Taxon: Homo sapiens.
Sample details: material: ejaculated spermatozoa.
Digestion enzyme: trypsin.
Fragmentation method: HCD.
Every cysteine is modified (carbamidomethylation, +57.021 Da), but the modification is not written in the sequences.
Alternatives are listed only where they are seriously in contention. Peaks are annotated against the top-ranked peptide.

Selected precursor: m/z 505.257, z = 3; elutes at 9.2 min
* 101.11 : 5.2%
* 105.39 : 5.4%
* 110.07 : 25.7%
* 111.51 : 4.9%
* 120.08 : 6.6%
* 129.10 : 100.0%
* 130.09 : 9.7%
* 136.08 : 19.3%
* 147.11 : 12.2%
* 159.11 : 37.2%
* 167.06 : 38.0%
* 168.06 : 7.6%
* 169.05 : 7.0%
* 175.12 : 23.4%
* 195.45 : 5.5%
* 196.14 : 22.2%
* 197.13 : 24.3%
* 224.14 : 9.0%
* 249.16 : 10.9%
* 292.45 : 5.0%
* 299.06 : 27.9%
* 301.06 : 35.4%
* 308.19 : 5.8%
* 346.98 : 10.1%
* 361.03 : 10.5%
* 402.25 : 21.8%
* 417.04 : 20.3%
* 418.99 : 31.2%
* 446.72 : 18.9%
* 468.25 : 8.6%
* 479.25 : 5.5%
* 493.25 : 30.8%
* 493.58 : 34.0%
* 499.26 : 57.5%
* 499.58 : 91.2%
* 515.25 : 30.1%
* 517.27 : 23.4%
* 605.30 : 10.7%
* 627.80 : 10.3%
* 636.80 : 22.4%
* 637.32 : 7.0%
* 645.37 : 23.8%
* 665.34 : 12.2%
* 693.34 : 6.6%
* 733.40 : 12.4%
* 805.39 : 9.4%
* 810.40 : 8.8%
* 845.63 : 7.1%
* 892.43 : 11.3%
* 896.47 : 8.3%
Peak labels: [(175.12, "y1"), (402.25, "y3"), (517.27, "y4"), (645.37, "y5"), (805.39, "y6"), (892.43, "y7"), (446.72, "y7(2+)"), (515.25, "y8(2+)"), (636.80, "y10(2+)"), (693.34, "y11(2+)"), (499.26, "b8(2+)"), (627.80, "y10-H2O(2+)"), (224.14, "b2-H2O"), (468.25, "b4-NH3"), (605.30, "b5-NH3"), (499.58, "parent-NH3(3+)"), (101.11, "imm K"), (110.07, "imm H")]
Proposed sequence: QLKDHSCKDNIR
Probability correct: 99%
Other possibilities: none close
Chemical formula: C61H104N22O21S; Calculated monoisotopic mass: 1512.7467 Da; Cleavages seen: 9 of 11; Protein: EF-hand domain-containing protein 1 (EFHC1, Q5JVL4); Position in protein: 569-580; Species: Homo sapiens; Measured neutral mass: 1512.749 Da